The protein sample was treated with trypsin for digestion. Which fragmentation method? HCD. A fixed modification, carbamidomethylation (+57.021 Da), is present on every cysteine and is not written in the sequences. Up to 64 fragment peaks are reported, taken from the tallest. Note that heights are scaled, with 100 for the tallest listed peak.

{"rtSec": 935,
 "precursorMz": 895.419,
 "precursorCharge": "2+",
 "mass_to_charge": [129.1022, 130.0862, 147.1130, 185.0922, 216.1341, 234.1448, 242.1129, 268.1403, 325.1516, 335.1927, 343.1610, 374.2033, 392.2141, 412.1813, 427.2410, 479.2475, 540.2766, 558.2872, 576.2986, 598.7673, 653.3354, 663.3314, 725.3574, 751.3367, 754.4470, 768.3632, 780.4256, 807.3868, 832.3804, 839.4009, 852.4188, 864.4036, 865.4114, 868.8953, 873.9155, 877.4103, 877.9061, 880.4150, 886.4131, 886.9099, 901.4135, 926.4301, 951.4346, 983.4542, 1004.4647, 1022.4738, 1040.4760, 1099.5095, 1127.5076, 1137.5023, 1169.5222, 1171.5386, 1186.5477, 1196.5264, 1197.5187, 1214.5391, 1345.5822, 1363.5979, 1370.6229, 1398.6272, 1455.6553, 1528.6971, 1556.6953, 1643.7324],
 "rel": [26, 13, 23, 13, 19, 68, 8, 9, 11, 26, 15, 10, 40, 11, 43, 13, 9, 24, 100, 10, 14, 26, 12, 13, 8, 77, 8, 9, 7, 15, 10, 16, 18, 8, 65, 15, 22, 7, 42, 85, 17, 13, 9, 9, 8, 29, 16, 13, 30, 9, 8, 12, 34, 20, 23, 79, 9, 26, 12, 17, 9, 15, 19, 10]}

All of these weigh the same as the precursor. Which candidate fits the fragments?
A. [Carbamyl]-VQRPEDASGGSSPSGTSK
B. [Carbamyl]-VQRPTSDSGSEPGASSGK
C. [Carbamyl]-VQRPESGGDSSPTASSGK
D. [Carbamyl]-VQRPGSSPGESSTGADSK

The answer is A, [Carbamyl]-VQRPEDASGGSSPSGTSK. b and y ions that find a matching peak: 26 for A, 4 for B, 6 for C and 8 for D.

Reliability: firm
Marked peaks:
y1 147.1130
y2 234.1448
y3 335.1927
y4 392.2141
y5 479.2475
y6 576.2986
y7 663.3314
y9 807.3868
y10 864.4036
y11 951.4346
y12 1022.4738
y13 1137.5023
y15 1363.5979
b3 427.2410
b5 653.3354
b6 768.3632
b7 839.4009
b8 926.4301
b9 983.4542
b10 1040.4760
b11 1127.5076
b12 1214.5391
b14 1398.6272
b15 1455.6553
b16 1556.6953
b17 1643.7324
y1-18 129.1022
y1-17 130.0862
y2-18 216.1341
y4-18 374.2033
y6-18 558.2872
y12-18 1004.4647
y15-18 1345.5822
b6-17 751.3367
b12-18 1196.5264
b12-17 1197.5187
b12-18(2+) 598.7673
a11 1099.5095
a12 1186.5477
a14 1370.6229
a16 1528.6971
precursor-18(2+) 886.4131
precursor-17(2+) 886.9099
int SP 185.0922
int PSG 242.1129
int PSGT 343.1610